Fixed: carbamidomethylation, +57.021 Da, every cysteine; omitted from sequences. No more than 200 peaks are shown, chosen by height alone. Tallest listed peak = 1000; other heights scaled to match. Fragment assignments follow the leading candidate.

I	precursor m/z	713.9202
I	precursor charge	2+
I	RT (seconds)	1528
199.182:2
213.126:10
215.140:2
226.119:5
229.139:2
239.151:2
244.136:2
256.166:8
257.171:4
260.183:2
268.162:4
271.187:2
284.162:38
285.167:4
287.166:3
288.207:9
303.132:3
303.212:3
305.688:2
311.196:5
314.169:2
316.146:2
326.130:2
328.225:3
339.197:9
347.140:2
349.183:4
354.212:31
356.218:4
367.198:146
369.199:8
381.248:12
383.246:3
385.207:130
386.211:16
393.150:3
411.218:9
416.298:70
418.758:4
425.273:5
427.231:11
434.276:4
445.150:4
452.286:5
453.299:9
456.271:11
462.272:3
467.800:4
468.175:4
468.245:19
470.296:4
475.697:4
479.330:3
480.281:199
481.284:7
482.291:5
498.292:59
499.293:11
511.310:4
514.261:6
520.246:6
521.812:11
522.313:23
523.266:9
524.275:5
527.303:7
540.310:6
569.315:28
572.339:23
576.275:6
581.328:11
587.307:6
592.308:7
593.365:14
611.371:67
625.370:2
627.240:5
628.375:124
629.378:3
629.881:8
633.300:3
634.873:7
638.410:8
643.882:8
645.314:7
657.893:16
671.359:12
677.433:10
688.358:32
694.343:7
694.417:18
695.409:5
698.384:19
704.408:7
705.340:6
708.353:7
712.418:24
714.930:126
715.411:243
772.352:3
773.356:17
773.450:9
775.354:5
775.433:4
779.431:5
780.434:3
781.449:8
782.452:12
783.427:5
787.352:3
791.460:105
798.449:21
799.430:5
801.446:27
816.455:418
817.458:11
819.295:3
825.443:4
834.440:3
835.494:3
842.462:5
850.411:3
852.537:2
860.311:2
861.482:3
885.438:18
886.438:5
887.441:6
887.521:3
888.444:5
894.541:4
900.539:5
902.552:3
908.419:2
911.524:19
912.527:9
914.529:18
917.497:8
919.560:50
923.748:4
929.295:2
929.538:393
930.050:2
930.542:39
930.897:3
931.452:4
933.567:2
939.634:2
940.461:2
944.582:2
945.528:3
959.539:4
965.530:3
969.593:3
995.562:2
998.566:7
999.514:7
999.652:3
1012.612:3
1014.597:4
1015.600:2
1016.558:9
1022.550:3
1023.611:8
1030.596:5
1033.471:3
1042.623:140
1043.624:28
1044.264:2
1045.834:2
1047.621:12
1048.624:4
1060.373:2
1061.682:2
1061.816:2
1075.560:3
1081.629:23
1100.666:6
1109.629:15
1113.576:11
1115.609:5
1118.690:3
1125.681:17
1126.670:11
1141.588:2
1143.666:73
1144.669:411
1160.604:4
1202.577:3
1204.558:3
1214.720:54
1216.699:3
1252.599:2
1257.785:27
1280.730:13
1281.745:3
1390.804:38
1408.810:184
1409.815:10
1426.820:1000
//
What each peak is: 303.212 is y2; 416.298 is y3; 628.375 is y5; 816.455 is y7; 929.538 is y8; 1042.623 is y9; 521.812 is y9^2; 1143.666 is y10; 572.339 is y10^2; 1214.720 is y11; 213.126 is b2; 284.162 is b3; 385.207 is b4; 498.292 is b5; 611.371 is b6; 1280.730 is b12; 698.384 is y6-NH3; 798.449 is y7-H2O; 799.430 is y7-NH3; 911.524 is y8-H2O; 456.271 is y8-H2O^2; 634.873 is y12-NH3^2; 367.198 is b4-H2O; 480.281 is b5-H2O; 593.365 is b6-H2O; 694.417 is b7-H2O; 781.449 is b8-H2O; 256.166 is a3; 470.296 is a5; 1426.820 is parent; 215.140 is int. TI; 328.225 is int. TIL; 285.167 is b3 13C; 386.211 is b4 13C; 481.284 is b5-H2O 13C; 482.291 is b5-H2O 13C2; 499.293 is b5 13C; 629.378 is y5 13C; 817.458 is y7 13C; 912.527 is y8-H2O 13C; 930.542 is y8 13C; 1043.624 is y9 13C
Proposed sequence: [Formyl]-IAATILTSPDLRK
ID confidence: 0.85
Other possibilities: none
PTMs: formylation on the N-terminus | Calculated mass: 1425.8191 Da | Mass error: +4.7 ppm | Matched intensity: 60% | Backbone bonds with an ion: 9 of 12 | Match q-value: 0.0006 | Species: Mus musculus | Neutral mass: 1425.826 Da | Stretches of unproven order: I1-A2, T7-S8, P9-D10

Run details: Species sampled: Mus musculus. Sample details: extract: BONCAT-labelled protein enrichment (DBCO beads). Digestion was done with trypsin. Analysis was carried out on timsTOF Pro.